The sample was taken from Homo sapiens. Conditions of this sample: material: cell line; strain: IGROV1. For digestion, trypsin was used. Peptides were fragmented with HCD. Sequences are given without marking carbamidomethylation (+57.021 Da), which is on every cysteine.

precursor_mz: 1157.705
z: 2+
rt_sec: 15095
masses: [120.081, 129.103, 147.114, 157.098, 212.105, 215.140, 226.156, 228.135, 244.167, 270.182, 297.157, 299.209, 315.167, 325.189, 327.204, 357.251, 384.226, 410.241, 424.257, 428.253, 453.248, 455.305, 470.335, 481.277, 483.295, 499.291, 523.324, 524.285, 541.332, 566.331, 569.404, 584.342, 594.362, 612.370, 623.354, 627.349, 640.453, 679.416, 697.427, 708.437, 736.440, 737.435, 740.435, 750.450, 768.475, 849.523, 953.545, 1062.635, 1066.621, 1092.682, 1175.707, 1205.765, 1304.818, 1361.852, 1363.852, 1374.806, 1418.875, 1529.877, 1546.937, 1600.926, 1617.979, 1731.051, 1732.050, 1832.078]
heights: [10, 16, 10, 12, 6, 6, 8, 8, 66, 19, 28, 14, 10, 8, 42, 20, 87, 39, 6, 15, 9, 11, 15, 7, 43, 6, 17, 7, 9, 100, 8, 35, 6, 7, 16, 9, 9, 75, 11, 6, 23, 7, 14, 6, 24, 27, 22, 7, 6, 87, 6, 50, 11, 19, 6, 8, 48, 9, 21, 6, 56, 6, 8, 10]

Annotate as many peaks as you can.
y1 +K 147.114
y2 +P 244.167
y3 +L 357.251
y4 +L 470.335
y5 +V 569.404
y10 1092.682
y11 +L 1205.765
y13 +GV 1361.852
y14 +G 1418.875
y15 +Q 1546.937
y16 +A 1617.979
y17 +I 1731.051
b1 +(carb)-L 157.098
b2 +L 270.182
b3 +G 327.204
b4 +G 384.226
b5 +V 483.295
b6 +T 584.342
b7 +I 697.427
b10 +AQG 953.545
y2-H2O 226.156
b6-H2O 566.331
b7-H2O 679.416
b8-H2O 750.450
b16-NH3 1529.877
a1 129.103
a3 299.209
internal-PN 212.105
internal-TI 215.140
internal-NI 228.135
internal-GGVT 315.167
internal-LPN 325.189
internal-VLPN 424.257
internal-PNIQ 453.248
internal-PNIQA 524.285
internal-PNIQAV 623.354
y17 iso1 1732.050

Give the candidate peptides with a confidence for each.
(carb)-LLGGVTIAQGGVLPNIQAVLLPK - almost certain

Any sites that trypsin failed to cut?
No, none.